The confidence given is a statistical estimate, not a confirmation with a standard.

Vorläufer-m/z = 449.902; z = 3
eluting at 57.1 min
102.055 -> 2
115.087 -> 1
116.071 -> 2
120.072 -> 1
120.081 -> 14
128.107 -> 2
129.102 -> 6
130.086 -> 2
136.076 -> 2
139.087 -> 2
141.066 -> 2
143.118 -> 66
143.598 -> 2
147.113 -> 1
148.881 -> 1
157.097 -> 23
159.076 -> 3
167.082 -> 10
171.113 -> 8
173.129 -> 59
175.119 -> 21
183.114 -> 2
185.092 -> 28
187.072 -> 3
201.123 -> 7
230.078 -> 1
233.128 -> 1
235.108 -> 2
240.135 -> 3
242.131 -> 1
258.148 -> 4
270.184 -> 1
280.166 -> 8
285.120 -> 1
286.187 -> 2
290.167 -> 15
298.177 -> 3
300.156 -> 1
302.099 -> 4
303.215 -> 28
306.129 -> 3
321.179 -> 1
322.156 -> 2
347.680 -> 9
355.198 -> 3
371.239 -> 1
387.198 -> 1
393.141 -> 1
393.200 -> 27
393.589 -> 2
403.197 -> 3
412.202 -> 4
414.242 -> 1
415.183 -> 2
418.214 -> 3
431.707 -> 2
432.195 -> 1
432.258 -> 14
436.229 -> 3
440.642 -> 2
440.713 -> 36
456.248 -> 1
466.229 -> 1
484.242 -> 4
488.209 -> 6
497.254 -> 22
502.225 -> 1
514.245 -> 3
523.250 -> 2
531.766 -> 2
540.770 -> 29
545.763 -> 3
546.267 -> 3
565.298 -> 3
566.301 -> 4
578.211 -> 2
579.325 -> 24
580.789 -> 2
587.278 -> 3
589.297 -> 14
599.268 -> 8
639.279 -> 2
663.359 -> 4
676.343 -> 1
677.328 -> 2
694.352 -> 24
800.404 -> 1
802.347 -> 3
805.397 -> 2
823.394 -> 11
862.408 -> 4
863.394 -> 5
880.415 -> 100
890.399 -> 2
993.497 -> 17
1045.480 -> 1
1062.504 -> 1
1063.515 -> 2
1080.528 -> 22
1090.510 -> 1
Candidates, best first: {"GLPSIGEDFEKR": 0.99}
Molecular formula: C59H94N16O20 | Theoretical neutral mass: 1346.6830 Da | Matched intensity: 87% | Cleavages seen: 10 of 11 | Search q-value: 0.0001 | Stretches of unproven order: G1-L2
Identified fragments:
  175.119 y1
  303.215 y2
  432.258 y3
  579.325 y4
  290.167 y4²⁺
  694.352 y5
  347.680 y5²⁺
  823.394 y6
  412.202 y6²⁺
  880.415 y7
  440.713 y7²⁺
  993.497 y8
  497.254 y8²⁺
  1080.528 y9
  540.770 y9²⁺
  589.297 y10²⁺
  393.200 y10³⁺
  171.113 b2
  355.198 b4
  1045.480 b10
  286.187 y2-NH3
  143.598 y2-NH3²⁺
  414.242 y3-H2O
  676.343 y5-H2O
  677.328 y5-NH3
  403.197 y6-H2O²⁺
  862.408 y7-H2O
  863.394 y7-NH3
  431.707 y7-H2O²⁺
  432.195 y7-NH3²⁺
  1063.515 y9-NH3
  531.766 y9-H2O²⁺
  580.789 y10-NH3²⁺
  143.118 a2
  157.097 internal PS-CO
  159.076 internal GE-CO
  167.082 internal PS-H2O
  173.129 internal SI-CO
  183.114 internal SI-H2O
  185.092 internal PS
  187.072 internal GE
  201.123 internal SI
  280.166 internal LPS-H2O
  298.177 internal LPS
  300.156 internal IGE
  302.099 internal GED
  415.183 internal IGED
  484.242 internal PSIGE
  599.268 internal PSIGED
  102.055 immonium E
  120.081 immonium F

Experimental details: The biological material was derived from Lathyrus oleraceus. Recorded for this sample: material: chloroplast membrane fraction; extract: sucrose gradient membrane fraction, in-gel tryptic digest. Digestion protease: trypsin. Data were collected on Orbitrap Eclipse.